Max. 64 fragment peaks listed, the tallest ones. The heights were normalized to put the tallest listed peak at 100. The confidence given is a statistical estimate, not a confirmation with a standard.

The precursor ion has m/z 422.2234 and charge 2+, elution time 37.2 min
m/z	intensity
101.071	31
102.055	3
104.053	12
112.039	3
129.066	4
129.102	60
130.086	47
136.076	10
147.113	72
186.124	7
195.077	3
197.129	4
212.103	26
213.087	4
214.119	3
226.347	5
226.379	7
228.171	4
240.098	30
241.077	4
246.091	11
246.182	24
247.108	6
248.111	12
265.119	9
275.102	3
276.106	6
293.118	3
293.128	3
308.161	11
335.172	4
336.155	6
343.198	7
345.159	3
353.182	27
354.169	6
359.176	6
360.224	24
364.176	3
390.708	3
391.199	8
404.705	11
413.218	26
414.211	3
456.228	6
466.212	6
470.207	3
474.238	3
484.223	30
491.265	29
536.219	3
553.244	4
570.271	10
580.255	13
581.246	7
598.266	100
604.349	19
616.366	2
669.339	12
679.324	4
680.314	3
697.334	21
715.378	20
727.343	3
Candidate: QM(+15.99)PPQVK
Posterior probability: 0.70
Could also be: QMP(+15.99)PQVK, probability 0.10; QMPP(+15.99)QVK, probability 0.10
From protein: Retroelement silencing factor 1 (RESF1, Q9HCM1)
Position in protein: 1569-1575
Organism: Homo sapiens
Measured neutral mass: 842.432 Da
Fragment annotation (first sequence):
| m/z | ion |
|---|---|
| 101.071 | a1 |
| 104.053 | imm M |
| 129.102 | y1-18 |
| 130.086 | y1-17 |
| 147.113 | y1 |
| 212.103 | b2-64 |
| 228.171 | y2-18 |
| 246.182 | y2 |
| 345.159 | a3 |
| 413.218 | parent-18^2 |
| 470.207 | b4 |
| 570.271 | a5 |
| 580.255 | b5-18 |
| 598.266 | b5 |
| 669.339 | a6 |
| 679.324 | b6-18 |
| 680.314 | b6-17 |
| 697.334 | b6 |
| 715.378 | y6 |

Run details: In terms of species, the sample is from Homo sapiens. Pan-14-3-3 antibody immunoprecipitation from 1 mg lysate on protein A/G magnetic beads, on-bead trypsin digestion, C18 desalting; nanoLC C18 50 cm, 68 min gradient, Orbitrap Exploris 480, DDA HCD positive mode. Sample details: strain: MCF7; material: cells; extract: pan-14-3-3 immunoprecipitation. Protein digestion was performed with trypsin. Acquisition: HCD on Orbitrap Exploris 480.